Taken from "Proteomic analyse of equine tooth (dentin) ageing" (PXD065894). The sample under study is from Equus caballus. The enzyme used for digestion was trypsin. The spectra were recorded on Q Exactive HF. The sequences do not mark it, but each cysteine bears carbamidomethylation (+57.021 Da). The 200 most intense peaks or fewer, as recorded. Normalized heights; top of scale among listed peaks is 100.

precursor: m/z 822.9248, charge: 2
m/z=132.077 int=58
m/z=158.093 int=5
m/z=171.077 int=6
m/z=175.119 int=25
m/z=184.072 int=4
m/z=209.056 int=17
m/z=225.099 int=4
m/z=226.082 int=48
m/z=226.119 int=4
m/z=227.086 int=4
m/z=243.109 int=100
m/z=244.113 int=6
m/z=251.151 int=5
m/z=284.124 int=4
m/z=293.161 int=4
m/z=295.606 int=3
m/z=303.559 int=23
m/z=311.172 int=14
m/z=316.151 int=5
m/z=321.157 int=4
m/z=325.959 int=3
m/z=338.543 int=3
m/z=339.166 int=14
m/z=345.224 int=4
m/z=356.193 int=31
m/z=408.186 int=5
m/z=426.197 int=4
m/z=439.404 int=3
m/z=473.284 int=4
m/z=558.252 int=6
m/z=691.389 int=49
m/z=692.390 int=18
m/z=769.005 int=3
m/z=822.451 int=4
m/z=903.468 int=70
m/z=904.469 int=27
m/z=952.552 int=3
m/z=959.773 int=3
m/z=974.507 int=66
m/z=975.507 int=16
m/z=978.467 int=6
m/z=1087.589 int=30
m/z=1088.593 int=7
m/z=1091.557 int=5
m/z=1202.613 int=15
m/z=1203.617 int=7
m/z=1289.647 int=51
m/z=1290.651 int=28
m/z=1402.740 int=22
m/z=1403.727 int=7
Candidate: NQISDIAPDAFQGLR (firm)
Calculated monoisotopic mass: 1643.8267 Da | Mass error: +5.1 ppm | Intensity explained: 78% | Backbone bonds with an ion: 10 of 14 | Source protein: Slit homolog 3 protein (SLIT3, A0A9L0THH5) | Stretches of unproven order: N1-Q2, P8-D9, A10-F11, G13-L14
Fragment matches:
b2 243.11
y8 903.47
y9 974.51
y12 1289.65
y6 691.39
b2-NH3 226.08
b3 356.19
y10 1087.59
y12 isotope 1290.65
y8 isotope 904.47
y1 175.12
y13 1402.74
y6 isotope 692.39
y9 isotope 975.51
y11 1202.61
b3-NH3 339.17
y11 isotope 1203.62
y10 isotope 1088.59
b2 isotope 244.11
b5 558.25
int. ISD 316.15
y1-NH3 158.09
b2-H2O 225.10
y3 345.22
int. APD 284.12
b2-NH3 isotope 227.09
b4-NH3 426.20
y4 473.28